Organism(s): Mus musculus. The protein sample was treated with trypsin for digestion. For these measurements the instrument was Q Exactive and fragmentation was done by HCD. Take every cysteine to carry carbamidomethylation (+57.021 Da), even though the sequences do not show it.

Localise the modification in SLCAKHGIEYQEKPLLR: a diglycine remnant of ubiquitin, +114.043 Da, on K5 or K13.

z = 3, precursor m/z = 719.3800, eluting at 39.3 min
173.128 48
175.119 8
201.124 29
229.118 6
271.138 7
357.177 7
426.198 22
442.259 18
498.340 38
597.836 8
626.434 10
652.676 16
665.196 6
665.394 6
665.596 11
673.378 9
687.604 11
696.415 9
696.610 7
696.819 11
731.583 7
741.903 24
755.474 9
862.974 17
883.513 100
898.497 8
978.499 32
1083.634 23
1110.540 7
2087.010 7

The fragment evidence, y(5) at 626.434, y(12)++ at 741.903 and y(6) at 755.474, agrees with K5 but not with K13. The modification resides on K5; written in full, SLCAK[+114.0429]HGIEYQEKPLLR.

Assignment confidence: 99%
Peak annotations: {"173.13": "a(2)", "175.12": "y(1)", "201.12": "b(2)", "426.20": "b(7)-NH3++", "498.34": "y(4)", "626.43": "y(5)", "652.68": "y(15)+++", "673.38": "y(11)++", "741.90": "y(12)++", "755.47": "y(6)", "862.97": "y(13)++", "898.50": "y(14)++", "978.50": "y(15)++", "1110.54": "b(9)"}